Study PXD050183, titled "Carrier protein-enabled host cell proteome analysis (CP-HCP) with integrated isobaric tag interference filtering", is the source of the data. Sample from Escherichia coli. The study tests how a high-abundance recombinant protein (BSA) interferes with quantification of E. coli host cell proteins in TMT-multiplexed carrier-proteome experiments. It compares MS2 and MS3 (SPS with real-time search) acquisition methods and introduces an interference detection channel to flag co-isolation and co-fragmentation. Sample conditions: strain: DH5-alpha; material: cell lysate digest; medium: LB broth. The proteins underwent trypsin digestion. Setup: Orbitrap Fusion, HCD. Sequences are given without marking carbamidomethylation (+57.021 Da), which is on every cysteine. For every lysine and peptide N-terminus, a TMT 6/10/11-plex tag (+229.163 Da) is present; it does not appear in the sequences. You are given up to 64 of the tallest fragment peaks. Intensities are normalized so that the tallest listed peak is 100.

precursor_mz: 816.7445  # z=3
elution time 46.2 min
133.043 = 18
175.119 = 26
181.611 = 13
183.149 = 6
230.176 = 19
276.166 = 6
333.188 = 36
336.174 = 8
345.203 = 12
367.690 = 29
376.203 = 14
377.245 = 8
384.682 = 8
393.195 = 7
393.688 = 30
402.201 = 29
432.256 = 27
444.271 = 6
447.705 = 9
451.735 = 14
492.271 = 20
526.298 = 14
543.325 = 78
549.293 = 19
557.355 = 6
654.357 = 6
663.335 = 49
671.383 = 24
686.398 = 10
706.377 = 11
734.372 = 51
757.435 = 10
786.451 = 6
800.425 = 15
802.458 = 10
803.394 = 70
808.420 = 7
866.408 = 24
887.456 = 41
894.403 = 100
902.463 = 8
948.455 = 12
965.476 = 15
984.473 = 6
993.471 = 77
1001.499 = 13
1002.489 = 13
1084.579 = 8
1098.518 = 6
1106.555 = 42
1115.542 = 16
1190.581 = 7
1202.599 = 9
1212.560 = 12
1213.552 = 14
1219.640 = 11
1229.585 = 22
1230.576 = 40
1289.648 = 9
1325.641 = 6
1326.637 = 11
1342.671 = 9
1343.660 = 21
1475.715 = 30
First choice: FDGNACVLLNNNSEQPIGTR (near certain, 99%)
Mods: only the fixed ones | Chemical formula: C100[13C]4H167N30[15N]O35S | Calculated monoisotopic mass: 2447.2066 Da | Mass error: +2.1 ppm | Intensity explained: 59% | Bonds covered: 18 of 19 | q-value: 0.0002 | Protein match: Large ribosomal subunit protein uL14 (rplN, P0ADY5) | Location: 79-98 | Organism: Escherichia coli | Stretches of unproven order: P16-I17
Peaks accounted for:
  133.04 immonium C(cam)
  175.12 y1
  276.17 y2
  333.19 y3
  377.25 b1
  492.27 b2
  526.30 y5-NH3
  543.33 y5
  549.29 b3
  654.36 y6-NH3
  663.34 b4
  671.38 y6
  734.37 b5
  800.43 y7
  866.41 a6
  887.46 y8
  894.40 b6
  965.48 a7
  984.47 y9-NH3
  993.47 b7
  1001.50 y9
  1098.52 y10-NH3
  1106.56 b8
  1115.54 y10
  1202.60 b9-NH3
  1212.56 y11-NH3
  1219.64 b9
  1229.59 y11
  1325.64 y12-NH3
  1342.67 y12